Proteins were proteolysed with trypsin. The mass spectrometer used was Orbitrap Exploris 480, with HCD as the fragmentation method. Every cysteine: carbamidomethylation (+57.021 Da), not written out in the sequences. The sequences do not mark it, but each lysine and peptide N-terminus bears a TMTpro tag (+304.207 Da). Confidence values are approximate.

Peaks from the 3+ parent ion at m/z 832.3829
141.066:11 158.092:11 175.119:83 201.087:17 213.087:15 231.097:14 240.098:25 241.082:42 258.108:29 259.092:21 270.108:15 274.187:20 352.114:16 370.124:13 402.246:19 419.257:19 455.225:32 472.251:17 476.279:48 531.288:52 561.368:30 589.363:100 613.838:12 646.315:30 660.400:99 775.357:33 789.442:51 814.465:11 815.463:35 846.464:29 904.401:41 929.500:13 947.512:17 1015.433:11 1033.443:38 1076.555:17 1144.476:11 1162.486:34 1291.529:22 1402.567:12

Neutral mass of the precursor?
The value is 2494.127 Da, the product of (m/z − 1.00728) and 3.

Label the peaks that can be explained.
b3	589.363
b4	660.400
y1	175.119
y4	531.288
b5	789.442
b2	476.279
int. EE-H2O	241.082
y7	904.401
y8	1033.443
y9	1162.486
y6	775.357
y5	646.315
a3	561.368
b6	846.464
int. EQ	258.108
int. EQ-H2O	240.098
y10	1291.529
int. EE	259.092
y2	274.187
b1	419.257
y3	402.246
int. AE	201.087
b7	947.512
b8	1076.555
int. TE-H2O	213.087
int. TE	231.097
b7-H2O	929.500
y11-NH3	1402.567
y9-H2O	1144.476
y1-NH3	158.092
y8-H2O	1015.433

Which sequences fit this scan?
NGLAEGTEQEEEEEDEQVR (0.99)

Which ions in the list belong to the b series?
b1, b2, b3, b4, b5, b6, b7 and b8.

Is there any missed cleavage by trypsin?
Zero.